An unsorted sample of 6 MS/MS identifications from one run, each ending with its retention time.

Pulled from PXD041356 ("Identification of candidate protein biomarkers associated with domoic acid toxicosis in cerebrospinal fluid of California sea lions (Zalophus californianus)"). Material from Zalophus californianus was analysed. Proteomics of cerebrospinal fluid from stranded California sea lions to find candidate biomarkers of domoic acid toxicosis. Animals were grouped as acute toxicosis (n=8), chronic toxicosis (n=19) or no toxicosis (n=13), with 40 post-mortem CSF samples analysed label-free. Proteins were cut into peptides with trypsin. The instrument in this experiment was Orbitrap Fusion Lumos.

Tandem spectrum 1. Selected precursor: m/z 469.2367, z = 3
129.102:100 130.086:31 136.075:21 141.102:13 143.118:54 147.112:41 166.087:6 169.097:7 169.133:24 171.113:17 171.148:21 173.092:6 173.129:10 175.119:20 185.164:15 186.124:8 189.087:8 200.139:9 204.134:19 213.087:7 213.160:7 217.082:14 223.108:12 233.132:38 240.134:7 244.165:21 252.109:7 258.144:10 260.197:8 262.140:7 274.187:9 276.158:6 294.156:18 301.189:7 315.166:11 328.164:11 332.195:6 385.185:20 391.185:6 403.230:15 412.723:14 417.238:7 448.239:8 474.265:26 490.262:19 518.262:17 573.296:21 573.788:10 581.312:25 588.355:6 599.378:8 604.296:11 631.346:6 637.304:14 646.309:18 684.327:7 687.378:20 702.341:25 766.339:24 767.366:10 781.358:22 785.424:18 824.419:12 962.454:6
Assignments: {"129.102": "y1-H2O", "130.086": "y1-NH3", "136.075": "immonium Y", "147.112": "y1", "186.124": "y2-H2O", "204.134": "y2", "233.132": "a2", "315.166": "y3-NH3", "332.195": "y3", "403.230": "y4", "412.723": "y8²⁺", "448.239": "y9²⁺", "474.265": "y5", "518.262": "b5-CH4SO", "573.296": "y11²⁺", "687.378": "y7"}
Call: M[+15.9949]ISYAHNVAAQGK
Est. probability: 0.99
Elution time: 27.8 minutes

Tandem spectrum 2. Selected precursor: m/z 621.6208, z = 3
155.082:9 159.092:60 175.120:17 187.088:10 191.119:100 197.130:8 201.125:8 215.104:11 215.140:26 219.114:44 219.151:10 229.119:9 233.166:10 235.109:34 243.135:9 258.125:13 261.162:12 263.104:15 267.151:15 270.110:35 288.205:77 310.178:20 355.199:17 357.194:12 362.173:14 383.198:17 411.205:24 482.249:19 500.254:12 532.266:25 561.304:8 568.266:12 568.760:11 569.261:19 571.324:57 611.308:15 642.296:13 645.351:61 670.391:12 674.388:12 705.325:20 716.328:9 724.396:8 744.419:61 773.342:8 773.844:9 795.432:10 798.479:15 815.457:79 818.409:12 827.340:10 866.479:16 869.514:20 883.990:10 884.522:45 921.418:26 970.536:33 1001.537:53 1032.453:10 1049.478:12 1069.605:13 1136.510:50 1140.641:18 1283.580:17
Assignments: {"191.119": "a2", "219.114": "b2", "310.178": "y2", "362.173": "internal FVD", "568.266": "y4", "568.760": "y9²⁺", "642.296": "y10²⁺", "705.325": "y5", "773.342": "y12²⁺", "773.844": "y12²⁺ M+1", "818.409": "y6", "921.418": "y7", "1032.453": "y8-NH3", "1049.478": "y8", "1136.510": "y9", "1283.580": "y10"}
Call: AFVDFFSQCLHEEYK
Est. probability: 0.99
Elution time: 72.0 minutes

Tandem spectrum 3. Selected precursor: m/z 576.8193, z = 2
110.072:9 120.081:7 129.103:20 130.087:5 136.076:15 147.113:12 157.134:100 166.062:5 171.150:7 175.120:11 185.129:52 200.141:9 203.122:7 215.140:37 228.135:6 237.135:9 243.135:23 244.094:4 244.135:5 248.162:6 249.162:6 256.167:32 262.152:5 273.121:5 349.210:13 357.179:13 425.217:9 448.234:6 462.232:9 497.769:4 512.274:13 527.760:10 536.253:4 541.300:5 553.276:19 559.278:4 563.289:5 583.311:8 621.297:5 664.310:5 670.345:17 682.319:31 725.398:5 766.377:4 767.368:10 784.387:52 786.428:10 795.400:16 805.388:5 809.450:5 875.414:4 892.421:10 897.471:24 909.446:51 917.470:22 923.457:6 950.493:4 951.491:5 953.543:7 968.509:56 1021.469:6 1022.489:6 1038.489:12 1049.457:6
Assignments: {"129.103": "y1-H2O", "130.087": "y1-NH3", "136.076": "immonium Y", "147.113": "y1", "157.134": "a2", "185.129": "b2", "200.141": "internal IN-CO", "228.135": "internal IN", "248.162": "y2", "256.167": "b3", "273.121": "internal NSA", "349.210": "y3", "512.274": "y4", "541.300": "y10²⁺", "583.311": "y5", "670.345": "y6", "766.377": "y7-H2O", "767.368": "y7-NH3", "784.387": "y7", "897.471": "y8", "950.493": "y9-H2O", "951.491": "y9-NH3", "968.509": "y9"}
Call: AIAINSAYTTK
Est. probability: 0.99
Elution time: 39.1 minutes

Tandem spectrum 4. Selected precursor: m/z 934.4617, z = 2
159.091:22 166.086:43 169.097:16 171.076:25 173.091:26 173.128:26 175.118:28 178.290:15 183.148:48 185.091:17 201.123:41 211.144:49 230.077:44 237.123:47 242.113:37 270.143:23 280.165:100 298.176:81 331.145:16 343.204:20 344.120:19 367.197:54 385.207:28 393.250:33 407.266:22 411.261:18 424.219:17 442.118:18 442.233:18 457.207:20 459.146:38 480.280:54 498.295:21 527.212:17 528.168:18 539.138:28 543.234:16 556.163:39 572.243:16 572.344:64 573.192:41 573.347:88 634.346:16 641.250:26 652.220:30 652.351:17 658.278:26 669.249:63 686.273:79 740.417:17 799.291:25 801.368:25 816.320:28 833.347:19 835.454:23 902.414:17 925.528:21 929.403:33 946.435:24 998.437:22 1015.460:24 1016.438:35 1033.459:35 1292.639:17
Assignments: {"166.086": "y1", "230.077": "b2", "237.123": "y2", "280.165": "internal LSP-H2O", "298.176": "internal LSP", "344.120": "b3", "385.207": "internal SPLS", "411.261": "internal LSPL", "442.118": "b4-NH3", "457.207": "internal NDNI", "459.146": "b4", "498.295": "internal PLSIS", "556.163": "b5-NH3", "573.192": "b5", "658.278": "a6", "669.249": "b6-NH3", "686.273": "b6", "816.320": "b7-NH3", "833.347": "b7", "835.454": "y8", "929.403": "b8-NH3", "946.435": "b8", "1016.438": "b9-NH3", "1033.459": "b9"}
Call: NDNDNIFLSPLSISTAF
Est. probability: 0.99
Elution time: 78.1 minutes

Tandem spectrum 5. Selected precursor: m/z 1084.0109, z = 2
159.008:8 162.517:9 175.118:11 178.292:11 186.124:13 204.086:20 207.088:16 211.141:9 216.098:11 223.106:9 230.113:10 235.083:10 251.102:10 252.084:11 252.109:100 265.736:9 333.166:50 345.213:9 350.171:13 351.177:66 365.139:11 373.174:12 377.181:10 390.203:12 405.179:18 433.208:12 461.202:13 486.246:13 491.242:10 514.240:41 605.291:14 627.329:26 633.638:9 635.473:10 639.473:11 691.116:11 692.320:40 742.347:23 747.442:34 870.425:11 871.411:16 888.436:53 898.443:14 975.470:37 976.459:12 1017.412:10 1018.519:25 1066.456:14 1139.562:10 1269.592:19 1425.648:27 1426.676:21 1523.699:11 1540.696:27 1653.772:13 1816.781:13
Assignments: {"216.098": "internal NT", "223.106": "internal YS-CO", "235.083": "b2-NH3", "251.102": "internal YS", "252.109": "b2", "333.166": "b3-H2O", "351.177": "b3", "373.174": "y3-NH3", "377.181": "internal NVY", "390.203": "y3", "486.246": "a4", "491.242": "y4", "514.240": "b4", "605.291": "y5", "627.329": "b5", "692.320": "y6", "742.347": "b6", "870.425": "y8-H2O", "871.411": "y8-NH3", "888.436": "y8", "898.443": "b8", "975.470": "y9", "1269.592": "y11", "1425.648": "y13", "1540.696": "y14", "1653.772": "y15"}
Call: HNVYIN[+0.9840]GVMYSPVSNTNEK
Est. probability: 0.99
Elution time: 49.7 minutes

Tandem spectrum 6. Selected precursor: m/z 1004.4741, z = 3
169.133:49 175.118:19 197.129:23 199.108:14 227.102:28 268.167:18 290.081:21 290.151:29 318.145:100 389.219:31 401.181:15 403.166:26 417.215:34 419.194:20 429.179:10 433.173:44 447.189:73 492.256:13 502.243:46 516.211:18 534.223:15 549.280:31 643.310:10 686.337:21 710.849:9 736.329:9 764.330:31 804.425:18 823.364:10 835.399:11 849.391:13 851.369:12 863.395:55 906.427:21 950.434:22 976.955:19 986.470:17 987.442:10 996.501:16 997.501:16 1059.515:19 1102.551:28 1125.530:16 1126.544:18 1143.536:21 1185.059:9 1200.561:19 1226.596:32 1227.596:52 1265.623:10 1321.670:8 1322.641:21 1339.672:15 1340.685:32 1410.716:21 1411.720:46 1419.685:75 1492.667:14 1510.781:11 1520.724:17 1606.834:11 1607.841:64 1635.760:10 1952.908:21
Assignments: {"169.133": "a2", "175.118": "y1", "197.129": "b2", "318.145": "internal PGY", "417.215": "internal VPGY", "419.194": "internal TPGY", "433.173": "internal PGYD", "447.189": "internal PGYE", "492.256": "y4", "502.243": "y9²⁺", "534.223": "internal PGYDT", "549.280": "y5", "643.310": "b6", "686.337": "y6", "849.391": "y7", "906.427": "y8", "976.955": "y18²⁺", "1059.515": "b10", "1102.551": "y10", "1185.059": "y22²⁺", "1265.623": "y11", "1322.641": "y12", "1419.685": "y13", "1520.724": "y14", "1635.760": "y15", "1952.908": "y18"}
Call: PVPGYEPGYVPGYDTPGYVPGYHGPGYR
Est. probability: 0.99
Elution time: 62.6 minutes